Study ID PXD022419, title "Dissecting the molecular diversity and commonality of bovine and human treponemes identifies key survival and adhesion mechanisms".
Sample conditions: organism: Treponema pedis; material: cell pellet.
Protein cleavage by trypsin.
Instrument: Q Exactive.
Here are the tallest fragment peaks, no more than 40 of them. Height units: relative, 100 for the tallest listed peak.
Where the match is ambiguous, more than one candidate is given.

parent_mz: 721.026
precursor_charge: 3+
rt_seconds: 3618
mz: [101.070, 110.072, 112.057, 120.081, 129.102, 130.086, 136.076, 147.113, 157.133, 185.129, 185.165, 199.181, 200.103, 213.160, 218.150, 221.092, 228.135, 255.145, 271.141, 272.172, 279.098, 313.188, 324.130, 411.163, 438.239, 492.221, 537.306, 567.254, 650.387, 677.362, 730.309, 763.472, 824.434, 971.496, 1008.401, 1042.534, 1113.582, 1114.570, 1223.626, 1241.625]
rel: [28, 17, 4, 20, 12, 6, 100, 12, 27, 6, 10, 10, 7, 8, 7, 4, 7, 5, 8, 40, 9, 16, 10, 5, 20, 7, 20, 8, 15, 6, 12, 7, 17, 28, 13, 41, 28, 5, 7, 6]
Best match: DAHSVGYYDYGGLIIVGYAK [99%]
PTMs: none | Formula: C101H145N23O30 | Calculated monoisotopic mass: 2160.0528 Da | Share of listed intensity explained: 50% | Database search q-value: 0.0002 | Measured neutral mass: 2160.056 Da | Order not shown by the fragments: D1-H3, V5-G6, Y8-D9, Y10-L13, G17-Y18
Fragment matches: imm(H) = 110.072, y1-H2O = 129.102, y1-NH3 = 130.086, imm(Y) = 136.076, y1 = 147.113, IV-CO internal = 185.165, IV internal = 213.160, y2 = 218.150, GY internal = 221.092, GGL internal = 228.135, YD internal = 279.098, b3 = 324.130, b4 = 411.163, y4 = 438.239, b5-H2O = 492.221, y5 = 537.306, b6 = 567.254, y6 = 650.387, b7 = 730.309, y7 = 763.472, b9 = 1008.401